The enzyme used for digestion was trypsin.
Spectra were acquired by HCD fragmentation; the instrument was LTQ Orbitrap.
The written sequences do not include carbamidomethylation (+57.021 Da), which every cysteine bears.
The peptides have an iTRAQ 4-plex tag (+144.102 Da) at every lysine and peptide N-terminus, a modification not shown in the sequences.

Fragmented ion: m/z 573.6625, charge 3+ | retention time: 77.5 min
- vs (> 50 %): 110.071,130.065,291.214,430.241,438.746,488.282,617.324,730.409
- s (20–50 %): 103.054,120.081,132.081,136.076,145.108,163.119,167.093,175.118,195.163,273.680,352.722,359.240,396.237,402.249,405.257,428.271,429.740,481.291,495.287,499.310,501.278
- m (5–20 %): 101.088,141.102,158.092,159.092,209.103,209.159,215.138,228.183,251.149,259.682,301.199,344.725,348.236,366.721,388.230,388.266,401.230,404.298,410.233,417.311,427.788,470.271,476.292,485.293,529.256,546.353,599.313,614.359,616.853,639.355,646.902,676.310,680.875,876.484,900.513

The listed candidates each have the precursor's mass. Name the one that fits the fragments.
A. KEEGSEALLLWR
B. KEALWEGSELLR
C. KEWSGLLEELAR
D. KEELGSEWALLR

Select C (KEWSGLLEELAR). For the b and y ions, the match counts are 7 for A, 5 for B, 16 for C and 5 for D.

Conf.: near certain
Identified fragments: [(145.11, "whole tag"), (158.09, "y1-NH3"), (159.09, "imm(W)"), (175.12, "y1"), (209.16, "b1++"), (273.68, "b2++"), (359.24, "y3"), (366.72, "b3++"), (401.23, "b4-H2O++"), (410.23, "b4++"), (417.31, "b1"), (429.74, "b5-H2O++"), (438.75, "b5++"), (470.27, "y4-H2O"), (488.28, "y4"), (495.29, "b6++"), (546.35, "b2"), (599.31, "y5-H2O"), (617.32, "y5"), (680.88, "b9++"), (730.41, "y6"), (876.48, "b5"), (900.51, "y8")]